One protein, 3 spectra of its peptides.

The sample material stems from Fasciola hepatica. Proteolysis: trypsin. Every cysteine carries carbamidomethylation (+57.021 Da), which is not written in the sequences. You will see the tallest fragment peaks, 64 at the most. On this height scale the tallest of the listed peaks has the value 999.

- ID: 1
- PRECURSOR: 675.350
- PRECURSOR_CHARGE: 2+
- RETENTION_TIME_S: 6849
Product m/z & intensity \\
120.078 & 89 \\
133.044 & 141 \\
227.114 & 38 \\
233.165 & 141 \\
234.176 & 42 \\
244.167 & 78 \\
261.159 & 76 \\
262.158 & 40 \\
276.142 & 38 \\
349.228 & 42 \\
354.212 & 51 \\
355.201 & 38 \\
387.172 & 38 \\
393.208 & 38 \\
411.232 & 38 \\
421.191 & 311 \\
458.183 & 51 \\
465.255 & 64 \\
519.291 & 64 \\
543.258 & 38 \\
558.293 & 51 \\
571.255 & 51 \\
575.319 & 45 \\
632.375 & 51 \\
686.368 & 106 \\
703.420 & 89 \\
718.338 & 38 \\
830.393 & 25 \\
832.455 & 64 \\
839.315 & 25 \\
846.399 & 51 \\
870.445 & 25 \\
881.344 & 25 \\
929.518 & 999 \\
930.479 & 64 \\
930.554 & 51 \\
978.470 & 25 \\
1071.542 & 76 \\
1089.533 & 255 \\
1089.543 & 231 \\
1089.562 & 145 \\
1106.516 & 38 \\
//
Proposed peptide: FLCPEALFQPK [0.99]
Peak labels: 929.518: y8, 421.191: b3, 1089.543: y9, 133.044: imm. C(cam), 233.165: a2, 120.078: imm. F, 703.420: y6, 244.167: y2, 261.159: b2, 1071.542: y9-H2O, 519.291: y4, 465.255: y8++, 832.455: y7, 354.212: y3-H2O, 558.293: internal PEALF, 632.375: y5, 355.201: y3-NH3, 1106.516: b9, 978.470: b8

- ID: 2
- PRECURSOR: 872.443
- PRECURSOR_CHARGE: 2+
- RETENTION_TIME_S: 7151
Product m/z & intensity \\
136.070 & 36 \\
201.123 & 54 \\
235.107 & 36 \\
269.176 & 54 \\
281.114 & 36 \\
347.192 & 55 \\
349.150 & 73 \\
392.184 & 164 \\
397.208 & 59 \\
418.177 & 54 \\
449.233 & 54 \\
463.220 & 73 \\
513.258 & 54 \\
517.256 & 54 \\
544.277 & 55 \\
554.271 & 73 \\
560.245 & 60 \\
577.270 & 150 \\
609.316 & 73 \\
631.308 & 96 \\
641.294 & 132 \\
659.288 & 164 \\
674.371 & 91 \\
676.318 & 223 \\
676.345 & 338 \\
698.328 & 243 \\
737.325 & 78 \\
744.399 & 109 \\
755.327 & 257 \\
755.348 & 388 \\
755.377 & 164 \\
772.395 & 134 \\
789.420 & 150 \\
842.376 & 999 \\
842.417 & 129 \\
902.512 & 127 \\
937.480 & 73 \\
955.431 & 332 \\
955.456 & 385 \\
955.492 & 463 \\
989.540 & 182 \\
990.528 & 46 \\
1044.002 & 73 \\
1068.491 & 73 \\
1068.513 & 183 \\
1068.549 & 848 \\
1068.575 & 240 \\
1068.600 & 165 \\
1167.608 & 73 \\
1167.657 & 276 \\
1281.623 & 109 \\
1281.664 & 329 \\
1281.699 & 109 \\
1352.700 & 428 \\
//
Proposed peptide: DLYANVLLSGGSTMFR [0.99]
Peak labels: 842.376: y8, 1068.549: y10, 1352.700: y13, 755.348: y7, 955.456: y9, 1281.664: y12, 698.328: y6, 676.318: b6, 989.540: b9, 392.184: b3, 789.420: b7, 577.270: b5, 772.395: b7-NH3, 902.512: b8, 737.325: y7-H2O, 349.150: internal YAN, 463.220: b4, 554.271: y4, 1167.608: y11, 560.245: b5-NH3, 201.123: a2, 235.107: internal YA

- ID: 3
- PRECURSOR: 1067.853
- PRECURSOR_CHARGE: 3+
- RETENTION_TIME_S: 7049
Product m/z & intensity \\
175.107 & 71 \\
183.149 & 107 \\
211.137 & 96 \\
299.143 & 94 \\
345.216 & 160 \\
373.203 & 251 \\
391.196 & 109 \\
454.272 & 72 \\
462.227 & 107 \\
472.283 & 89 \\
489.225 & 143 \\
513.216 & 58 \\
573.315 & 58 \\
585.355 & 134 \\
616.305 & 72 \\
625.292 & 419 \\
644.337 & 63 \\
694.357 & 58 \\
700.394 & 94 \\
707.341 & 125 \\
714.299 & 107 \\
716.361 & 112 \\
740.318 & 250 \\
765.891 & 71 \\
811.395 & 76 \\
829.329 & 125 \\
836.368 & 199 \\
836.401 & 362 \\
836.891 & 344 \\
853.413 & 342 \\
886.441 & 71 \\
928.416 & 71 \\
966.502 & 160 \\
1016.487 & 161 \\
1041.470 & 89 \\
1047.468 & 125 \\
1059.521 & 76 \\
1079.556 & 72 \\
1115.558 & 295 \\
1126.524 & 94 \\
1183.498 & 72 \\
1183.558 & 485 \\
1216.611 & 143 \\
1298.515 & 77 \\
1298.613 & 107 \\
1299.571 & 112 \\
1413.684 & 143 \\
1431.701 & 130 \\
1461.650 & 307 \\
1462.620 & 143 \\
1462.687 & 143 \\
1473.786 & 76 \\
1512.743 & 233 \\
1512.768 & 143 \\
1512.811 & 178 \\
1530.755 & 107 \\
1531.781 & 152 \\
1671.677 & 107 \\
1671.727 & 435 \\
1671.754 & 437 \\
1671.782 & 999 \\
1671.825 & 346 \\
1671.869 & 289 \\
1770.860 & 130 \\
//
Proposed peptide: TTGIVLDSGDGVTNTVPIYDGCILDYASER [0.90]
Peak labels: 1671.782: y14, 1183.558: y10, 625.292: y5, 836.401: y14++, 853.413: y7, 1461.650: y12, 1115.558: b12, 373.203: b4, 740.318: y6, 1512.743: b16-H2O, 836.368: y7-NH3, 1016.487: b11, 345.216: a4, 966.502: y8, 1216.611: b13, 1413.684: b15-H2O, 1462.687: y27-H2O++, 585.355: b6, 1431.701: b15, 1770.860: y15, 391.196: y3, 462.227: y4, 1530.755: b16, 700.394: b7, 1126.524: y9, 472.283: b5, 454.272: b5-H2O, 175.107: a2

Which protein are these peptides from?
Actin alpha anomalous (D915_000902, A0A2H1CU73).

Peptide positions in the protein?
TTGIVLDSGDGVTNTVPIYDGCILDYASER (150-179), FLCPEALFQPK (257-267), DLYANVLLSGGSTMFR (294-309).

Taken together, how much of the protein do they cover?
57 of 377 residues, which is 15%.